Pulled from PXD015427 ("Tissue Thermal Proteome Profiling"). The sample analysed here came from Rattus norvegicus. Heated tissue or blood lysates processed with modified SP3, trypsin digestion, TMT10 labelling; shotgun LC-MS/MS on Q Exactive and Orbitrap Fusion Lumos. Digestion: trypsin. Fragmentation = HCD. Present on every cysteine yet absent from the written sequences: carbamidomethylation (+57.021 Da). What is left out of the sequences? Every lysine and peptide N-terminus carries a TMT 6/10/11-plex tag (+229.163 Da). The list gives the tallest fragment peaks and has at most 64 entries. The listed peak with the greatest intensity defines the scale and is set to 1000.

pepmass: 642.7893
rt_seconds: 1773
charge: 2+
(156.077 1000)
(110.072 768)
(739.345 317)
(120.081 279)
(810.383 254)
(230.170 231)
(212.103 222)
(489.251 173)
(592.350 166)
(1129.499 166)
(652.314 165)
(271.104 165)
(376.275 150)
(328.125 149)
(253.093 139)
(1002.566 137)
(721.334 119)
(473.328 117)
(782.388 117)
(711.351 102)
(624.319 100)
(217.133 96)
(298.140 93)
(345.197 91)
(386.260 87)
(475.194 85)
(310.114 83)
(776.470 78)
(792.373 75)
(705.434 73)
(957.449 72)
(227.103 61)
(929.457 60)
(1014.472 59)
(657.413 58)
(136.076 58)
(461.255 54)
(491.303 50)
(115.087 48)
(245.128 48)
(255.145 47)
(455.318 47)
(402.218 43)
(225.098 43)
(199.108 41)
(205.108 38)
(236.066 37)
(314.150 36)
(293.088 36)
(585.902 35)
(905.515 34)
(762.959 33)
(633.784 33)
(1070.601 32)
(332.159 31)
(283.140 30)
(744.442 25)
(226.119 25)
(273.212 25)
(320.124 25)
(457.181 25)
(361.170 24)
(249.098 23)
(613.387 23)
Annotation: y1 +H at 156.077 | y2 +D at 271.104 | y3 +G at 328.125 | y4 +F at 475.194 | b1 +D at 345.197 | b2 +G at 402.218 | b3 +S at 489.251 | b4 +Y at 652.314 | b5 +S at 739.345 | b6 +A at 810.383 | b7 +F at 957.449 | b8 +G at 1014.472 | b9 +D at 1129.499 | y2-H2O at 253.093 | y3-H2O at 310.114 | y4-H2O at 457.181 | b5-H2O at 721.334 | b6-H2O at 792.373 | a3 at 461.255 | a4 at 624.319 | a5 at 711.351 | a6 at 782.388 | a7 at 929.457 | precursor-H2O++ at 633.784 | int FGD at 320.124 | imm(H) at 110.072 | imm(F) at 120.081 | imm(Y) at 136.076 | cleaved tag at 230.170
Rank 1: DGSYSAFGDH (prob. 0.99)
PTMs: only the fixed ones
Theoretical neutral mass: 1283.5621 Da
Precursor mass error: +1.5 ppm
Explained intensity: 70%
Bond coverage: 9 of 9
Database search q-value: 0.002
Termini: one end was not made by the enzyme